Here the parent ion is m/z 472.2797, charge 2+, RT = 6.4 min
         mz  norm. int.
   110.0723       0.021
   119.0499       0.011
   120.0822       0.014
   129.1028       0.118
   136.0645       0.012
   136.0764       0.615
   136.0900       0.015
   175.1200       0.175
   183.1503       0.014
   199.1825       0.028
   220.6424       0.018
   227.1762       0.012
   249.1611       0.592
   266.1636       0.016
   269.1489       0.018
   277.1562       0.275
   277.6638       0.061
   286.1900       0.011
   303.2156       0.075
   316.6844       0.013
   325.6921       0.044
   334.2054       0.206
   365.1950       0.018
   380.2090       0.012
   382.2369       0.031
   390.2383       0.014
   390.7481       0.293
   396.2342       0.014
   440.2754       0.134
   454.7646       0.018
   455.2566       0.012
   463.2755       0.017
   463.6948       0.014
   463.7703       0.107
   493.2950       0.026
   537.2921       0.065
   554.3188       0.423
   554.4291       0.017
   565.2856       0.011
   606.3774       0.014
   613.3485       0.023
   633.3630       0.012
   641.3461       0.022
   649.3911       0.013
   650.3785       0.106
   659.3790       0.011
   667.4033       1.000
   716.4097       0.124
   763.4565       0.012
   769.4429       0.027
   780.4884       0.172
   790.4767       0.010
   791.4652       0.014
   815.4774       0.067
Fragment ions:
- 667.4033: y5
- 136.0764: immonium Y
- 249.1611: a2
- 554.3188: y4
- 390.7481: y6++
- 277.1562: b2
- 334.2054: y5++
- 175.1200: y1
- 780.4884: y6
- 440.2754: y3
- 463.7703: precursor-NH3++
- 650.3785: y5-NH3
- 303.2156: y2
- 537.2921: y4-NH3
- 277.6638: y4++
- 325.6921: y5-NH3++
- 382.2369: y6-NH3++
- 199.1825: internal-LL-CO
- 769.4429: b6
- 613.3485: a5
- 641.3461: b5
- 110.0723: immonium H
- 365.1950: internal-LNH
- 269.1489: y4-NH3++
- 463.2755: precursor-H2O++
- 266.1636: internal-HK
- 390.2383: b3
- 227.1762: internal-LL
- 763.4565: y6-NH3
- 380.2090: internal-NHK
- 286.1900: y2-NH3
Candidates: {"YLLNHKR": 0.99}
Error: +5.2 ppm
Explained intensity: 89%
Bond coverage: 6 of 6
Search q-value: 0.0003
From protein: Ribonuclease G (C3Y92_07700, A0A4P6I5T2)
Protein positions: 462-468
Order not fixed by the main ion series: none

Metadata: Sample conditions: material: cells; genotype: wild type; treatment: electron donor: ethanol; dose: 20 mM; medium: sulfate basal medium with cobalt and vitamin B12; time: mid-exponential phase. The enzyme used for digestion was trypsin. The instrument in this experiment was Orbitrap Exploris 480; ions were fragmented by HCD.